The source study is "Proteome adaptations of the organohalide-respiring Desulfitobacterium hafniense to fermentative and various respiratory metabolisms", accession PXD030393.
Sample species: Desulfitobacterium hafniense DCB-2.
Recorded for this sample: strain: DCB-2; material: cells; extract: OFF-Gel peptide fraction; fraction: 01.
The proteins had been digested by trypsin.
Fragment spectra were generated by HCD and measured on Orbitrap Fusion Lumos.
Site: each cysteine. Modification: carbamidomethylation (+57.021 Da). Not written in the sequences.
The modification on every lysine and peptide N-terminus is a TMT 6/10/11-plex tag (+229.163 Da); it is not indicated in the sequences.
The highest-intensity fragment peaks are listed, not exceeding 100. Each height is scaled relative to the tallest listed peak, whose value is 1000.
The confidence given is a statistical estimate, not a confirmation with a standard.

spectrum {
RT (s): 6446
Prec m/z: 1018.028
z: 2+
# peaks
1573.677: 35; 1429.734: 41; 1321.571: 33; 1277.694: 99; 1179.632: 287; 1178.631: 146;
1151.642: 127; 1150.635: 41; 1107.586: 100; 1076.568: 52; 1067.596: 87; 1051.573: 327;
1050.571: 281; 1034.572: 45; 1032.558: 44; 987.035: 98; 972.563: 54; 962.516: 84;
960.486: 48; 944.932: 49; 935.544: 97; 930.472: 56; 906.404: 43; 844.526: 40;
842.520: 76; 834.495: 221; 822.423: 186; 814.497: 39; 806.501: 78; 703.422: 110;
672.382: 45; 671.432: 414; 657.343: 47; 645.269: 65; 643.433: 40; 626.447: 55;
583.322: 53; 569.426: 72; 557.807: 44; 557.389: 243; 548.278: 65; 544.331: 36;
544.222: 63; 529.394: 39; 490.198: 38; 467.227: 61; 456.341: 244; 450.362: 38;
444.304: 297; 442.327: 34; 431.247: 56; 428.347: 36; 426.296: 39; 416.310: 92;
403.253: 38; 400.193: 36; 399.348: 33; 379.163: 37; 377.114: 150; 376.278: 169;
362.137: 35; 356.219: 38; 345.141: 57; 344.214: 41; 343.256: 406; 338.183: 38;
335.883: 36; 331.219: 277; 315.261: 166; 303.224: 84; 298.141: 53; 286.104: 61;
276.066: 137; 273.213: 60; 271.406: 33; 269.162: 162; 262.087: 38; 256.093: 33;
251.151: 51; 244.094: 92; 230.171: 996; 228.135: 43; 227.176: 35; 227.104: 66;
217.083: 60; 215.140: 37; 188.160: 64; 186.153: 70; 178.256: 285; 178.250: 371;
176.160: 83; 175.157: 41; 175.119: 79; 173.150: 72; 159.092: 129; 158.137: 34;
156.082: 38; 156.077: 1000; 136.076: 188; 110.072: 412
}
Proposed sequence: TILNYTDQVLTCDIH
Confidence: 0.99
Formula: C86[13C]4H144N21[15N]O29S | Monoisotopic mass: 2034.0295 Da | Bond coverage: 13 of 14 | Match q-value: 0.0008 | Organism: Desulfitobacterium hafniense | Cleavage: one end was not made by the enzyme
Peak labels: y1 at 156.08; y2 at 269.16; y4 at 544.22; y5 at 645.27; b1 at 331.22; b2 at 444.30; b3 at 557.39; b4 at 671.43; b5 at 834.50; b6 at 935.54; b7 at 1050.57; b8 at 1178.63; b9 at 1277.69; y2-H2O at 251.15; b2-H2O at 426.30; b7-H2O at 1032.56; a1 at 303.22; a2 at 416.31; a3 at 529.39; a4 at 643.43; a5 at 806.50; a8 at 1150.64; internal-TDQ at 345.14; internal-TCD at 377.11; internal-NYT at 379.16; internal-LTCD at 490.20; imm(H) at 110.07; imm(Y) at 136.08; whole tag at 230.17; b7 iso1 at 1051.57